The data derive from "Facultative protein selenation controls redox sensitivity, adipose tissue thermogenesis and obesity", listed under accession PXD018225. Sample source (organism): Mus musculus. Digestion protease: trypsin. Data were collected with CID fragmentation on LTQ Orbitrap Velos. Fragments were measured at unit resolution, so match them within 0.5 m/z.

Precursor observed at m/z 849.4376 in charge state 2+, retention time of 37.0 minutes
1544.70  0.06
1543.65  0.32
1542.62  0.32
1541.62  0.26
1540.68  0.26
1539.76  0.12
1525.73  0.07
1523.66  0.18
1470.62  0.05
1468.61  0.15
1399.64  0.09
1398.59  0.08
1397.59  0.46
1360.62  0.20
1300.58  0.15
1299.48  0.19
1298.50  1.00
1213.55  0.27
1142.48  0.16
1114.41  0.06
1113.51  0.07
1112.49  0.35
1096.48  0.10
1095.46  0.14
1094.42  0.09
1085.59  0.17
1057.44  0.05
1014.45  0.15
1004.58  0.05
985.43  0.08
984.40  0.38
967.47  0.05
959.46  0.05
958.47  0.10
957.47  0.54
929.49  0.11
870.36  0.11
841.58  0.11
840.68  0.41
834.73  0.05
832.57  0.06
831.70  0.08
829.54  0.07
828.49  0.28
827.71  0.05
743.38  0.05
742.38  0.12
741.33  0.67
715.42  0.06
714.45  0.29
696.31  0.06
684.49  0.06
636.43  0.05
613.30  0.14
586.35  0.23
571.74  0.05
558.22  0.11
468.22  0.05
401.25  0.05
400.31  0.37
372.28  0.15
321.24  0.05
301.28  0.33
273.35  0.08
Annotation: 613.30 y5, 684.49 y6 +A, 741.33 y7 +G, 870.36 y8 +E, 984.40 y9 +N, 1112.49 y10 +Q, 1298.50 y11 +W, 1397.59 y12 +V, 301.28 b1 +[TMT6plex]-A, 400.31 b2 +V, 586.35 b3 +W, 714.45 b4 +Q, 828.49 b5 +N, 957.47 b6 +E, 1014.45 b7 +G, 1085.59 b8 +A, 1142.48 b9 +G, 1213.55 b10 +A, 1360.62 b11 +F, 1523.66 b12 +Y, 321.24 y2-NH3, 468.22 y3-NH3, 967.47 y9-NH3, 1094.42 y10-H2O, 1095.46 y10-NH3, 696.31 b4-H2O, 273.35 a1, 372.28 a2, 558.22 a3, 929.49 a6, 1057.44 a8, 840.68 p-H2O(2+), 401.25 b2 iso1, 715.42 b4 iso1, 742.38 y7 iso1, 829.54 b5 iso1, 958.47 b6 iso1, 985.43 y9 iso1, 1096.48 y10-NH3 iso1, 1113.51 y10 iso1, 1299.48 y11 iso1, 1398.59 y12 iso1
Call: [TMT6plex]-AVWQNEGAGAFYR, 0.99
Mods: a TMT 6/10/11-plex tag on the N-terminus
Elemental formula: C75[13C]4H113N20[15N]O21
Calculated monoisotopic mass: 1696.8524 Da
Explained intensity: 77%
Cleavages seen: 12 of 12
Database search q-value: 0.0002
Protein: Mitoferrin-2 (Slc25a28, Q8R0Z5)
Location: 214-226
Precursor neutral mass: 1696.861 Da
Residues whose order the peaks leave open: none